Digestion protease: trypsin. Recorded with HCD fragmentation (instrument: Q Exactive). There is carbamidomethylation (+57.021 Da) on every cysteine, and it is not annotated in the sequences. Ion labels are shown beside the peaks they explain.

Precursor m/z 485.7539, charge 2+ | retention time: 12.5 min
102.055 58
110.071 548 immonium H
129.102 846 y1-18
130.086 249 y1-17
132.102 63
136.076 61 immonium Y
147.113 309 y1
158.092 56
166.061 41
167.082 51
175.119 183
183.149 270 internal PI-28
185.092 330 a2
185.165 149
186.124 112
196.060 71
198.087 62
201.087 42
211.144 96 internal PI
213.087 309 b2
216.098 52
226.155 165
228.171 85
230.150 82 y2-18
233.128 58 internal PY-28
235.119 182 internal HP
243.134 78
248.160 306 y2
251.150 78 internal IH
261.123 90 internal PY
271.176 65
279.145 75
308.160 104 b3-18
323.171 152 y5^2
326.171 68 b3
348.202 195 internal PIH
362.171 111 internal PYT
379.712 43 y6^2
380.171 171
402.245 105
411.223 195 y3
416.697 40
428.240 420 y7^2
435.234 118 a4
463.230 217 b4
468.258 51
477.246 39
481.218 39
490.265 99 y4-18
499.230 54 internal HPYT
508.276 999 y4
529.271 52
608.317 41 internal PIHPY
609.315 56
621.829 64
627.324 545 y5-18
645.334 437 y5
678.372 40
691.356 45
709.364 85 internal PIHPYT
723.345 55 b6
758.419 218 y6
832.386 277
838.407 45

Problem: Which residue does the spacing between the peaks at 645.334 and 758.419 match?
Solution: Gap 113.085: leucine or isoleucine (L/I), residue mass 113.084.

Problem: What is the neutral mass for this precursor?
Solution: Taking the proton mass 1.00728 off the m/z and then multiplying by 2 gives 969.493 Da.

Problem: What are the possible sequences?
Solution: DPIHPYTK
Estimated probability: 99%

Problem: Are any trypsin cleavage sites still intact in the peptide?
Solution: The peptide contains none.

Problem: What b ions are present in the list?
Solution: b2, b3, b4 and b6.

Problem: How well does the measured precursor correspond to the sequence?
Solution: Error in ppm: +1.3 (calculated m/z 485.7533).